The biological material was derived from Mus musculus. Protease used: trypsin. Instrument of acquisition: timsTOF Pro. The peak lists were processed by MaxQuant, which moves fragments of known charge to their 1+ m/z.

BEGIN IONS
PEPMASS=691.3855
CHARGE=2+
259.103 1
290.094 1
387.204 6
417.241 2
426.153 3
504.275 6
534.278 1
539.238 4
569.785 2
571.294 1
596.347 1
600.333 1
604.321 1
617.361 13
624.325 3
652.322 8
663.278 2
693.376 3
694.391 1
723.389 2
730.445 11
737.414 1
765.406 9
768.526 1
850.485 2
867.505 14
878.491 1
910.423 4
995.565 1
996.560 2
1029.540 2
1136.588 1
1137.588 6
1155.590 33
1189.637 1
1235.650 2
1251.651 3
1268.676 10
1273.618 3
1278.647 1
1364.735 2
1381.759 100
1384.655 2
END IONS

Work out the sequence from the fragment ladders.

Neutral precursor mass: 1380.756 Da, from m/z 691.3855 at charge 2+.

The y ions, taken from the C-terminus, build up from water plus a proton (19.018):
y(n) 417.241: +398.223 = residues not identified by this step
y(n) 504.275: +87.034 = S
y(n) 617.361: +113.086 = L/I
y(n) 730.445: +113.084 = L/I
y(n) 867.505: +137.060 = H
y(n) 995.565: +128.060 = Q
y(n) 1155.590: +160.025 = C(+57.02)
y(n) 1268.676: +113.086 = L/I
What remains between the final y ion and the whole peptide (MH+)? 113.09 = L/I

We read the b series from the N-terminus, starting from a proton (1.007):
b(n) 387.204: +386.197 = residues not identified by this step
b(n) 652.322: +265.118 = a gap consistent with H + Q
b(n) 765.406: +113.084 = L/I
b(n) 878.491: +113.085 = L/I
b(n) 1136.588: +258.097 = maybe E + E
b(n) 1235.650: +99.062 = V
From: last b ion; to: whole peptide (MH+ - H2O); difference: 128.10 = K

From b 1136.588, y 417.241 and the neutral mass: 171.06 = a gap consistent with G + N

Partial sequence: LLC(+57.02)QHLLS{171.06}VK. L = Leu or Ile.

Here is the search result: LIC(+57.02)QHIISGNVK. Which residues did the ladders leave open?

Gap 171.06 -> GN (171.064)
Whole peptide: calculated 1380.755 Da, measured 1380.756.

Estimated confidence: 99%
Matched peaks:
y4+ 417.241
y5+ 504.275
y6+ 617.361
y7+ 730.445
y8+ 867.505
y9+ 995.565
y10+ 1155.590
y11+ 1268.676
b3+ 387.204
b5+ 652.322
b6+ 765.406
b7+ 878.491
b10+ 1136.588
b11+ 1235.650
y6-NH3+ 600.333
y8-NH3+ 850.485
y10-H2O+ 1137.588
y10-NH3++ 569.785
y11-NH3+ 1251.651
a5+ 624.325
a6+ 737.414
prec+ 1381.759
internal-SGN 259.103
internal-C(+57.02)QH 426.153
internal-IC(+57.02)QH 539.238